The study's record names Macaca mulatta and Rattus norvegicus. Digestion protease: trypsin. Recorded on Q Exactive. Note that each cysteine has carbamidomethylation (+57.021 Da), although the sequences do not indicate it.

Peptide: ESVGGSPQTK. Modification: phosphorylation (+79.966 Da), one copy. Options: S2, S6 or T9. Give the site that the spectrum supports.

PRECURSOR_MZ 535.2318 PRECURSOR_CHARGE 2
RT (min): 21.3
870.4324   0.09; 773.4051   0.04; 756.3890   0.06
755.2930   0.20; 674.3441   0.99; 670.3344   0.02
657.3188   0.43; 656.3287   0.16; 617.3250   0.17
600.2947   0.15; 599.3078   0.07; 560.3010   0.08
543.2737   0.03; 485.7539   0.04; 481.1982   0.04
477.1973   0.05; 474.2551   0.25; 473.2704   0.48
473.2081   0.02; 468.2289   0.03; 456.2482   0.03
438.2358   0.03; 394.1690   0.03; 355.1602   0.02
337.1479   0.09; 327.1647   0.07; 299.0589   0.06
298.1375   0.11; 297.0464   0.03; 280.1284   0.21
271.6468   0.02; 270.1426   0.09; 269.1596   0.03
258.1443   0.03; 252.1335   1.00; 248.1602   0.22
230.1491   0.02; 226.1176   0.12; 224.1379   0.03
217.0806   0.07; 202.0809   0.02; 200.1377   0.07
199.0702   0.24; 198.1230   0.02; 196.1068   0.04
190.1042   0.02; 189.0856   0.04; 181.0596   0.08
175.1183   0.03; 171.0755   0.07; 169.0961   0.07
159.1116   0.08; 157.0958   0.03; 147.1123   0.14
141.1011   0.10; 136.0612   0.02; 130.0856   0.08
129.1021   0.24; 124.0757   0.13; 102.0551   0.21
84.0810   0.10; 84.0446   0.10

The modification resides on S2; written in full, ES[Phospho]VGGSPQTK. S2, not S6, is consistent with y5+ at 560.3010, y6+ at 617.3250 and y7+ at 674.3441. ion(s): y2+ at 248.1602, y4+ at 473.2704 and y7+ at 674.3441 | fits: S2 | does not fit: T9.

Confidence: very strong, 99%
Peak identities:
imm E-H2O	84.0446
imm K-NH3	84.0810
a1+	102.0551
y1-H2O+	129.1021
y1-NH3+	130.0856
y1+	147.1123
int VG	157.0958
int PQ-CO	198.1230
b2-H3PO4+	199.0702
int GGS	202.0809
int PQ	226.1176
y2-H2O+	230.1491
y2+	248.1602
y5-H2O++	271.6468
b2+	297.0464
b3-H3PO4+	298.1375
int PQT	327.1647
b4-H3PO4+	355.1602
y4-NH3+	456.2482
y4+	473.2704
y5-NH3+	543.2737
y5+	560.3010
y6-H2O+	599.3078
y6-NH3+	600.2947
y6+	617.3250
y7-H2O+	656.3287
y7-NH3+	657.3188
y7+	674.3441
y8-NH3+	756.3890
y8+	773.4051